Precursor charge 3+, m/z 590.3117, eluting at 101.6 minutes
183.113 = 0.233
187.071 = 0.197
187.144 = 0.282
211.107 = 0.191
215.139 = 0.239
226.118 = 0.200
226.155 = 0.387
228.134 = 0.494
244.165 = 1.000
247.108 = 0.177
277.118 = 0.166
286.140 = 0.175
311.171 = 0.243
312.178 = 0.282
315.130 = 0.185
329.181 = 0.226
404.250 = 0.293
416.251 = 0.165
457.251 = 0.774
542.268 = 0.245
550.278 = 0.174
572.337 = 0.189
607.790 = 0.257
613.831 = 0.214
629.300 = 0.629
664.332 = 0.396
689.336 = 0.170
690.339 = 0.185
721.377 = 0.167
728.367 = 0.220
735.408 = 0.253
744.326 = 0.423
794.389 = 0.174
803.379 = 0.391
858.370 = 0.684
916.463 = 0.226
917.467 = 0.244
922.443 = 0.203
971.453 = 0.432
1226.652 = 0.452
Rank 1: LNTLLDKLNN[Deamidated]GDGPAGR
Match probability: 0.99
Other contenders: n/a
Monoisotopic mass: 1767.9115 Da
Precursor mass error: +1.0 ppm
Matched intensity: 46%
Backbone bonds with an ion: 10 of 16
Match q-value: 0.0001
Source protein: VpsC protein (vpsC, Q8KFK1)
Species: Chlorobaculum tepidum
Observed mass: 1767.913 Da
Order not fixed by the main ion series: L1-N2, G11-D12, G13-R17
Marked peaks:
- y5, 457.251
- y7, 629.300
- y8, 744.326
- y9, 858.370
- y10, 971.453
- y11++, 550.278
- y12++, 607.790
- y13++, 664.332
- b2, 228.134
- b3, 329.181
- b2-NH3, 211.107
- b3-H2O, 311.171
- int. TL-CO, 187.144
- int. TL, 215.139
- int. GPA, 226.118

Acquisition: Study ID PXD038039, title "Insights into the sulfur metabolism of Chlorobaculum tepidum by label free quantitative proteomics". Taxonomy: Chlorobaculum tepidum TLS. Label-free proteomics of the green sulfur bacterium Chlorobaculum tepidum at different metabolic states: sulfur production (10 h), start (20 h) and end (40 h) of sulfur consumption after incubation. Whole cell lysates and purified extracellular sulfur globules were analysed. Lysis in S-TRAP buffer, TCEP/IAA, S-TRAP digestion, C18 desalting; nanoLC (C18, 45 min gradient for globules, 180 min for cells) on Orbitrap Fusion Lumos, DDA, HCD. Conditions of this sample: material: whole cell lysate; time: 20 hours post incubation. The proteins underwent trypsin digestion. Fragmentation | HCD.